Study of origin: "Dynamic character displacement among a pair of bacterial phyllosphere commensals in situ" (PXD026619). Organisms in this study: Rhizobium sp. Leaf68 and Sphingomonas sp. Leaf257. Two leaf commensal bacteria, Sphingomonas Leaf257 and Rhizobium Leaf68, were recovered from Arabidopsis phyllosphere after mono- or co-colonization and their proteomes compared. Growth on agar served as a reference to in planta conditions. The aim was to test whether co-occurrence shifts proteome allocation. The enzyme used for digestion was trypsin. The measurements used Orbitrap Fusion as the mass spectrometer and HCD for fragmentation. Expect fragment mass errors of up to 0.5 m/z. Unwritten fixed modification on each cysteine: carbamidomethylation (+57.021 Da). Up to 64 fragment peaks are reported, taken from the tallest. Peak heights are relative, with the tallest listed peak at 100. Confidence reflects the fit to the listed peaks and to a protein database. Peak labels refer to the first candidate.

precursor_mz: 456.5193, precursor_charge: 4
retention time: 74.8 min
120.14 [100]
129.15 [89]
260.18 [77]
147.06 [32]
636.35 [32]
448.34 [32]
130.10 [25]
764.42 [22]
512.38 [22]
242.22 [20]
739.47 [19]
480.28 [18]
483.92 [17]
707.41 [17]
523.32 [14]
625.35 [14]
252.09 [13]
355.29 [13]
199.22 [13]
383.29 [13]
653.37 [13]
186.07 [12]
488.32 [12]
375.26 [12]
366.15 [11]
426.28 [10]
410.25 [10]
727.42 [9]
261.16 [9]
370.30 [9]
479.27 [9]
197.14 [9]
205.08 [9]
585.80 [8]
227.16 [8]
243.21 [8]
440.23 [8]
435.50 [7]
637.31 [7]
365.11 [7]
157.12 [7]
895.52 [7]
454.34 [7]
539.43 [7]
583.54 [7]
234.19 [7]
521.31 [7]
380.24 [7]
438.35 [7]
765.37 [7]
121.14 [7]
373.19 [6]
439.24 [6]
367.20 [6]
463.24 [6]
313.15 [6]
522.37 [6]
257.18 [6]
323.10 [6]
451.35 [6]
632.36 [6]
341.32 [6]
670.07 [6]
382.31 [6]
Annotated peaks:
m/z 147.06: y1
m/z 260.18: y2
m/z 375.26: y3
m/z 488.32: y4
m/z 625.35: y5
m/z 313.15: y5²⁺
m/z 739.47: y6
m/z 370.30: y6²⁺
m/z 895.52: y8
m/z 448.34: y8²⁺
m/z 512.38: y10²⁺
m/z 585.80: y11²⁺
m/z 242.22: b2
m/z 355.29: b3
m/z 539.43: b5
m/z 653.37: b6
m/z 129.15: y1-H2O
m/z 451.35: b4-NH3
m/z 636.35: b6-NH3
m/z 483.92: y9²⁺ or b14³⁺
m/z 120.14: F immonium
m/z 637.31: b6-NH3 isotope
Proposed peptides:
#1 LKLIANFGAGVNHIDLK - confident, 99%
Error: +0.9 ppm; Bonds covered: 12 of 16; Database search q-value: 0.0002